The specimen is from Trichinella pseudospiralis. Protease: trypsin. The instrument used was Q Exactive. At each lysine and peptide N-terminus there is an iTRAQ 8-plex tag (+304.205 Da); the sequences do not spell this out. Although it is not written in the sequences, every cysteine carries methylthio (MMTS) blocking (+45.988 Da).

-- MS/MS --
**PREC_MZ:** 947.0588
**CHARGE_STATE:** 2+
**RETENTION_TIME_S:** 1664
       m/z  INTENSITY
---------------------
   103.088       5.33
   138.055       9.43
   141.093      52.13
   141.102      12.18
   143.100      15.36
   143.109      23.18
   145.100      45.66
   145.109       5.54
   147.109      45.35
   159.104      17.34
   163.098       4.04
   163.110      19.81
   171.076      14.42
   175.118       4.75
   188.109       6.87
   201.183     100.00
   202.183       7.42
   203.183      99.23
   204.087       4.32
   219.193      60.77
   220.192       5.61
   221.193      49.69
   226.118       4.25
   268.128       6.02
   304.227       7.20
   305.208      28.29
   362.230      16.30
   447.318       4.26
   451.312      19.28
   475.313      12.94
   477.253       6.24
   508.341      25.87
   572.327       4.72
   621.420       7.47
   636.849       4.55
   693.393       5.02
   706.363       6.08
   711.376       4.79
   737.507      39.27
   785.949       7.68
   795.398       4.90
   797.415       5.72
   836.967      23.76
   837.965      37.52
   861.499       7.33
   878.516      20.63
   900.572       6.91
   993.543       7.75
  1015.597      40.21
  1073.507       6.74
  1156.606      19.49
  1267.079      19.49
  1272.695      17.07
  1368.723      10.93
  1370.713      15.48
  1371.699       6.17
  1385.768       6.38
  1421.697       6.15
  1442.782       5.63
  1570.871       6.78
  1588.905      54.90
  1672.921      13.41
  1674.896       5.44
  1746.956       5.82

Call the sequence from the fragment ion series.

In neutral form, the 2+ precursor at m/z 947.0588 has a mass of 1892.103 Da.

y series | from C-terminus | start H2O + H+ (19.018):
y1 451.312: +432.294 = K(+304.21)
y2 508.341: +57.029 = G
y3 621.420: +113.079 = L/I
y5 878.516: +257.096 = a gap that fits E + Q (order open)
y6 993.543: +115.027 = D
y7 1156.606: +163.063 = Y
Last y -> MH+ (whole peptide): 736.50 = K(+304.21) with the terminal +304.21

In the b series, reading runs from the N-terminus and begins at a proton (1.007):
b1 737.507: +736.500 = K(+304.21) with the terminal +304.21
b2 900.572: +163.065 = Y
b3 1015.597: +115.025 = D
b5 1272.695: +257.098 = a gap that fits A + W, or E + Q (order open)
b6 1385.768: +113.073 = L/I
b7 1442.782: +57.014 = G
Difference between MH+ less water and the last b ion: 432.32 = K(+304.21)

Combined: KYD[gap 257.098]LGK. These steps give only the mass of each gap. L is written for L/I.

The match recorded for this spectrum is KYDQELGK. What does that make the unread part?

257.098 = QE (calculated 257.101)
Its calculated mass is 1892.114 Da, and the precursor gives 1892.103.

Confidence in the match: confident
Explained peaks: 305.208 -> cleaved tag; 451.312 -> y1; 508.341 -> y2; 572.327 -> b4^2+; 621.420 -> y3; 636.849 -> b5^2+; 693.393 -> b6^2+; 737.507 -> b1; 861.499 -> y5-NH3; 878.516 -> y5; 900.572 -> b2; 993.543 -> y6; 1015.597 -> b3; 1156.606 -> y7; 1272.695 -> b5; 1385.768 -> b6; 1442.782 -> b7